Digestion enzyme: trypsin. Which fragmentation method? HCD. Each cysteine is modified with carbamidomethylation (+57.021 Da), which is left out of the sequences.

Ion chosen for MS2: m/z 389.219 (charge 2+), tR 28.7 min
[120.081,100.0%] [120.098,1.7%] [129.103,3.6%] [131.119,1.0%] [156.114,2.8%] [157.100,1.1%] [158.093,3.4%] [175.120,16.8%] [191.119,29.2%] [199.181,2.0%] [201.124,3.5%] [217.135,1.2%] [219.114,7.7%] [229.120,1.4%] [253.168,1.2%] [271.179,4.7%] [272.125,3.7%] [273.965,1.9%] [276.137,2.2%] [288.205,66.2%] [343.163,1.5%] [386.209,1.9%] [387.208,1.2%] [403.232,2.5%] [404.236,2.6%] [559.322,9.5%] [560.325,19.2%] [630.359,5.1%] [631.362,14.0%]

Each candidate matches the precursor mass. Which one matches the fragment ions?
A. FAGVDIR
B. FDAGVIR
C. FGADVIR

Answer: A, FAGVDIR.

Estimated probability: 0.99
Ion assignments: 175.120 (y1), 288.205 (y2), 403.232 (y3), 559.322 (y5), 630.359 (y6), 219.114 (b2), 276.137 (b3), 158.093 (y1-17), 271.179 (y2-17), 386.209 (y3-17), 191.119 (a2), 201.124 (DI-28 internal), 229.120 (DI internal), 272.125 (GVD internal), 343.163 (AGVD internal), 120.081 (immonium F)